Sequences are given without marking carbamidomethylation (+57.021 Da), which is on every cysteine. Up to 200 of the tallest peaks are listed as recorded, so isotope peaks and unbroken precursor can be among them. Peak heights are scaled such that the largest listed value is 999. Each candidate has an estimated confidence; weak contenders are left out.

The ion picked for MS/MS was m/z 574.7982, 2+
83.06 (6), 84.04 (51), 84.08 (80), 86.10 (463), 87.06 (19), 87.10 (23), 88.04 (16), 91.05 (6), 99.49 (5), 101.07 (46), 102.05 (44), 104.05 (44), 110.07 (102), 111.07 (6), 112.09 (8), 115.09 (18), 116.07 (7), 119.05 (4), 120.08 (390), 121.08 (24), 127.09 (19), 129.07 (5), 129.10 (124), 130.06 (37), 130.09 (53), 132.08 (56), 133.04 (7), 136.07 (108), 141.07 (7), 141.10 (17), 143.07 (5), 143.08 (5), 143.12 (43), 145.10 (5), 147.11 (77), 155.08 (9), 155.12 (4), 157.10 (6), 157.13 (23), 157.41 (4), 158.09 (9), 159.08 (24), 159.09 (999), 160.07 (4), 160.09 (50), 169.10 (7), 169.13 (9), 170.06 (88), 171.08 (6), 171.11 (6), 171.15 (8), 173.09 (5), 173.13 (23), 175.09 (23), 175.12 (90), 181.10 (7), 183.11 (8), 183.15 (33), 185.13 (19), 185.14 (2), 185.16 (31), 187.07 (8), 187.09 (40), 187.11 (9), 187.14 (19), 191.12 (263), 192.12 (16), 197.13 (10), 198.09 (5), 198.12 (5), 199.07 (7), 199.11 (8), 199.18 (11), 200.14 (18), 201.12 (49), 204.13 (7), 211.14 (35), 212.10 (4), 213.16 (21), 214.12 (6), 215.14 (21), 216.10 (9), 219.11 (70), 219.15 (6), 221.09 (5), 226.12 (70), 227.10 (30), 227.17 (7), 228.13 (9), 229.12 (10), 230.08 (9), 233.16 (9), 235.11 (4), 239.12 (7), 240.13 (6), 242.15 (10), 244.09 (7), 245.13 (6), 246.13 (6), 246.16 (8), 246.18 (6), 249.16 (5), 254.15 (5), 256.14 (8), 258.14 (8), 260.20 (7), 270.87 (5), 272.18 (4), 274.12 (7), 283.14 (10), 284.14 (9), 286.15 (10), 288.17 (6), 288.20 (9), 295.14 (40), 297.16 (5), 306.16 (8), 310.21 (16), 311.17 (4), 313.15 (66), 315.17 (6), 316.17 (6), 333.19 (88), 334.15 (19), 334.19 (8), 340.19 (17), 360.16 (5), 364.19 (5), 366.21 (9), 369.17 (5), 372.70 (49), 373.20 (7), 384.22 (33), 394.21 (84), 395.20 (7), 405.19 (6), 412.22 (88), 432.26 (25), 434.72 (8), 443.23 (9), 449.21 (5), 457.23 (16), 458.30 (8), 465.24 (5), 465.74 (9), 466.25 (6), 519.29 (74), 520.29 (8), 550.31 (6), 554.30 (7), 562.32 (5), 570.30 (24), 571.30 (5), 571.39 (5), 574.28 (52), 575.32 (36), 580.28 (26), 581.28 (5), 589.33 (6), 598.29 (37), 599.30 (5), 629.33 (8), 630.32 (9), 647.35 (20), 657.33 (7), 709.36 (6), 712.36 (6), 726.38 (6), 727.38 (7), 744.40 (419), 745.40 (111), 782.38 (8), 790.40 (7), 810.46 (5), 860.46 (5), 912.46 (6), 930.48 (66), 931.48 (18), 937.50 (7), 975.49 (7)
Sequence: AFWPQSVWK 99%
Modifications: none | Intensity explained: 59% | Taxon: Phaeodactylum tricornutum
Fragment annotation:
* 159.09 = imm(W)
* 744.40 = y6
* 120.08 = imm(F)
* 191.12 = a2
* 129.10 = y1-H2O
* 745.40 = y6+i
* 333.19 = y2
* 412.22 = internal PQSV
* 84.08 = imm(K-NH3)
* 147.11 = y1
* 519.29 = y4
* 219.11 = b2
* 226.12 = internal PQ
* 313.15 = internal PQS
* 930.48 = y7
* 130.09 = y1-NH3
* 84.04 = imm(Q-NH3)
* 160.09 = imm(W)+i
* 372.70 = y6^2
* 101.07 = imm(Q)
* 295.14 = internal PQS-H2O
* 598.29 = internal PQSVW
* 432.26 = y3
* 121.08 = imm(F)+i
* 647.35 = y5
* 334.15 = internal FW
* 931.48 = y7+i
* 192.12 = a2+i
* 457.23 = y7-NH3^2
* 630.32 = y5-NH3
* 284.14 = internal WP
* 216.10 = internal QS
* 465.74 = y7^2
* 187.11 = internal SV
* 306.16 = internal FW-CO
* 629.33 = y5-H2O
* 520.29 = y4+i
* 334.19 = y2+i
* 256.14 = internal WP-CO
* 373.20 = y6^2+i
* 169.10 = internal SV-H2O
* 316.17 = y2-NH3
* 466.25 = y7^2+i
* 315.17 = y5-H2O^2
* 405.19 = b3
* 912.46 = y7-H2O
* 198.09 = internal QS-H2O
* 599.30 = internal PQSVW+i
* 198.12 = internal PQ-CO
* 364.19 = y6-NH3^2

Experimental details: Sample organism: Phaeodactylum tricornutum. Conditions of this sample: material: cells. Enzyme used for proteolysis: trypsin. Instrument = Q Exactive Plus.